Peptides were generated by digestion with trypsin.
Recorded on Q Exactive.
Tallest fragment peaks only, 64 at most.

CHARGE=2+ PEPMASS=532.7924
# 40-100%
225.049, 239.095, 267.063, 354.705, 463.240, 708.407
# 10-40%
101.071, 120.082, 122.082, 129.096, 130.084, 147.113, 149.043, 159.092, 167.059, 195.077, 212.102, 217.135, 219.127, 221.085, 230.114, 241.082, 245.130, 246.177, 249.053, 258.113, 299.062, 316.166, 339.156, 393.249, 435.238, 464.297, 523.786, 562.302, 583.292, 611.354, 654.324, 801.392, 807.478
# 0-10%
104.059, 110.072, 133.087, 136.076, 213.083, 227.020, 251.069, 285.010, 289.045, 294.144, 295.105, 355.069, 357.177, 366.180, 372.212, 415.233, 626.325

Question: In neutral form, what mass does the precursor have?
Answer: The m/z less the proton mass (1.00728), all multiplied by 2, is 1063.570 Da.

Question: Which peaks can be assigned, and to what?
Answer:
  147.11 y1+
  246.18 y2+
  393.25 y3+
  611.35 y5+
  708.41 y6+
  354.71 y6++
  807.48 y7+
  357.18 b3+
  130.08 y1-NH3+
  241.08 b2-NH3+
  583.29 b5-H2O+
  654.32 b6-H2O+
  801.39 b7-H2O+
  101.07 a1+
  230.11 a2+
  523.79 parent-H2O++
  217.14 int(PF-CO)
  245.13 int(PF)
  316.17 int(PFA)
  366.18 int(FAF)
  415.23 int(VPFA)
  562.30 int(PFAFV)
  120.08 imm(F)

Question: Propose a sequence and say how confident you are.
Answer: QEVPFAFVK
Confidence: almost certain

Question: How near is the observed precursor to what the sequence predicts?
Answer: Compared with the calculated m/z (532.7924), the error amounts to 0.0 ppm.

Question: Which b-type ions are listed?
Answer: b3.

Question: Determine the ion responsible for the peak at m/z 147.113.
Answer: You are looking at y1+ at m/z 147.113, which corresponds to the last residue (K), charge 1+.